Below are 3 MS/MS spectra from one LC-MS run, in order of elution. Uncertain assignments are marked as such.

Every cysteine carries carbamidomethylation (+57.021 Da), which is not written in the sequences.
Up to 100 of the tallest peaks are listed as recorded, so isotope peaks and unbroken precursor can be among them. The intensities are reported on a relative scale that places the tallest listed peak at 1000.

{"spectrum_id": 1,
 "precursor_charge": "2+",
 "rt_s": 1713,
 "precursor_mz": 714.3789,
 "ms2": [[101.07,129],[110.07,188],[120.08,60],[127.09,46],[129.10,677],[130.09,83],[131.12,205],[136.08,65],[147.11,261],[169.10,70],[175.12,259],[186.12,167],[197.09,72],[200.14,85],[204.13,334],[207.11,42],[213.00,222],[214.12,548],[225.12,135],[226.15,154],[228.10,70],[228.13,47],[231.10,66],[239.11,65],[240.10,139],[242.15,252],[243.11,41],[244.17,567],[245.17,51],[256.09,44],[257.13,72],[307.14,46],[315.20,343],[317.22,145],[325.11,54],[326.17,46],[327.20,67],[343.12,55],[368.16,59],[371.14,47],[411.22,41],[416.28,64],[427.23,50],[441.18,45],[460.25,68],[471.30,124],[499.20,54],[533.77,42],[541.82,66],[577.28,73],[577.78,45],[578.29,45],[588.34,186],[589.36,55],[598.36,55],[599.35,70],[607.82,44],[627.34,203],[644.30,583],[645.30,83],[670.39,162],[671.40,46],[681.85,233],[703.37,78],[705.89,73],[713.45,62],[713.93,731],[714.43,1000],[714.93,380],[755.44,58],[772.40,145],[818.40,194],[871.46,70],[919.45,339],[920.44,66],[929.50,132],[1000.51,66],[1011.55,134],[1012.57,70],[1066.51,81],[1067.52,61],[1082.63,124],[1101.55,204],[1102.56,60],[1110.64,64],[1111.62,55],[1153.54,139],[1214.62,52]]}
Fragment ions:
| m/z | ion |
|---|---|
| 147.11 | y1 |
| 204.13 | y2 |
| 644.30 | y6 |
| 772.40 | y7 |
| 871.46 | y8 |
| 1000.51 | y9 |
| 1101.55 | y10 |
| 1214.62 | y11 |
| 607.82 | y11²⁺ |
| 214.12 | b2 |
| 327.20 | b3 |
| 129.10 | y1-H2O |
| 130.09 | y1-NH3 |
| 197.09 | b2-NH3 |
| 411.22 | b4-NH3 |
| 186.12 | a2 |
| 645.30 | y6 iso1 |
| 1102.56 | y10 iso1 |
Leading candidate: VNLTEVKPNNN(deam)GK
Posterior probability: 98%
Other candidates: none in contention
PTMs: deamidation on N11
Mass error: +1.1 ppm

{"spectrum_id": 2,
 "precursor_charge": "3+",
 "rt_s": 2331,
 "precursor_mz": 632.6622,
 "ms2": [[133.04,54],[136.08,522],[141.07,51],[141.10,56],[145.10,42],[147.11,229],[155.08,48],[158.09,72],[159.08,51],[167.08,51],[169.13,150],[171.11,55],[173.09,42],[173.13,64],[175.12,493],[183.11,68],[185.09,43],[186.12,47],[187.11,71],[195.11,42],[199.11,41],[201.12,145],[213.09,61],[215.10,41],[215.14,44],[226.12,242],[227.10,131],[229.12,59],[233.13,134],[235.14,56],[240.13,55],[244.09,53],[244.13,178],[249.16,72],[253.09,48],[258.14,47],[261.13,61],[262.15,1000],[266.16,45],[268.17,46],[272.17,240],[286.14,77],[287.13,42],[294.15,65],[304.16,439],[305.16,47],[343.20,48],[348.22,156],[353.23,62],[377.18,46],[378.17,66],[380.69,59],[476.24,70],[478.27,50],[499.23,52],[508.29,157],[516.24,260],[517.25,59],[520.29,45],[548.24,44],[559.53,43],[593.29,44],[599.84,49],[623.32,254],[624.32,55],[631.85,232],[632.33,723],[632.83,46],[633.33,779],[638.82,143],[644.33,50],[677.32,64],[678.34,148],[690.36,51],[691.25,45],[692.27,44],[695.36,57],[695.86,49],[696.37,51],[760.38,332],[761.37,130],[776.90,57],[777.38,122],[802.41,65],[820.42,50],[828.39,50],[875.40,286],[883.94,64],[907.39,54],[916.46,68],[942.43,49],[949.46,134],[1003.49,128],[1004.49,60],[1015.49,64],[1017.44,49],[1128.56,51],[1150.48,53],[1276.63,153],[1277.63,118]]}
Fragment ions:
| m/z | ion |
|---|---|
| 175.12 | y1 |
| 262.15 | y2 |
| 377.18 | y3 |
| 476.24 | y4 |
| 623.32 | y5 |
| 760.38 | y6 |
| 380.69 | y6²⁺ |
| 875.40 | y7 |
| 1003.49 | y8 |
| 1276.63 | y11 |
| 638.82 | y11²⁺ |
| 695.36 | y12²⁺ |
| 776.90 | y13²⁺ |
| 883.94 | y15²⁺ |
| 244.13 | b2 |
| 343.20 | b3 |
| 158.09 | y1-NH3 |
| 226.12 | b2-H2O |
| 227.10 | b2-NH3 |
| 173.13 | IS-CO internal |
| 183.11 | IS-H2O internal |
| 187.11 | SV internal |
| 201.12 | IS internal |
| 215.10 | DV internal |
| 253.09 | DH internal |
| 378.17 | DVY internal |
| 499.23 | DHFV internal |
| 136.08 | Imm-Y |
| 624.32 | y5 iso1 |
| 695.86 | y12²⁺ iso1 |
| 696.37 | y12²⁺ iso2 |
| 761.37 | y6 iso1 |
| 1277.63 | y11 iso1 |
Leading candidate: KDVYISSVKDHFVDSR selected as M+1
Posterior probability: 99%
Other candidates: none in contention
PTMs: none
Species: Dreissena polymorpha

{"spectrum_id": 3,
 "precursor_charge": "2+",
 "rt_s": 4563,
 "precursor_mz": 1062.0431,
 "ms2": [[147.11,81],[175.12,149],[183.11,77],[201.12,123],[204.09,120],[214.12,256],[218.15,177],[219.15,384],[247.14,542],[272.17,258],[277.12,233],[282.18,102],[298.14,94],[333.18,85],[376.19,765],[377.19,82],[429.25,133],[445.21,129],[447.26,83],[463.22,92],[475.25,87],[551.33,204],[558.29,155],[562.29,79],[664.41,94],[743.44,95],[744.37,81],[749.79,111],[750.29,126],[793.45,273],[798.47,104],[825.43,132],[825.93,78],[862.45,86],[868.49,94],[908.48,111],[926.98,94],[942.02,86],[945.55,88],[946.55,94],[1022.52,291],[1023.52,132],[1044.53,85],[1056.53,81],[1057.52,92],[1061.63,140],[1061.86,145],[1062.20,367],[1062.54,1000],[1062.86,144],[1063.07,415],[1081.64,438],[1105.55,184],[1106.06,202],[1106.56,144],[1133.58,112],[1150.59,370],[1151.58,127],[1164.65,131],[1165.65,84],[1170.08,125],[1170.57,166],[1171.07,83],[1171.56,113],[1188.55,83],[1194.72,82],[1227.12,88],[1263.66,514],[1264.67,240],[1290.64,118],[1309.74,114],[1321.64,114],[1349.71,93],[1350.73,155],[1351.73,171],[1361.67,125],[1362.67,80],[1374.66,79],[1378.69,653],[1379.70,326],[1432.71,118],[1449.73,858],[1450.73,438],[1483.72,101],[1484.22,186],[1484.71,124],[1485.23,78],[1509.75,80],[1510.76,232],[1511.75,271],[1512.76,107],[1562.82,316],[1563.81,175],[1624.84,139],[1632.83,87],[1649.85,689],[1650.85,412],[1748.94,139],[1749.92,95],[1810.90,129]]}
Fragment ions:
| m/z | ion |
|---|---|
| 175.12 | y1 |
| 272.17 | y2 |
| 798.47 | y7 |
| 945.55 | y8 |
| 1349.71 | y12 |
| 1509.75 | y13 |
| 214.12 | b2 |
| 946.55 | y8 iso1 |
| 1510.76 | y13 iso1 |
| 1511.75 | y13 iso2 |
| 1512.76 | y13 iso3 |
Leading candidate: VNVGEICGEAFFGVLKEPR selected as M+2
Posterior probability: 50%
Other candidates: none in contention

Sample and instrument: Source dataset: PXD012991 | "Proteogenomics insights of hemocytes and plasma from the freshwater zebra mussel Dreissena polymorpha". Sample species: Dreissena polymorpha. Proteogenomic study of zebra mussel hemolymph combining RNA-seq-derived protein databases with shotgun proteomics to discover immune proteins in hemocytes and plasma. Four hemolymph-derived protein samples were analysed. Cleavage enzyme: trypsin. Tandem mass spectra were obtained on Q Exactive.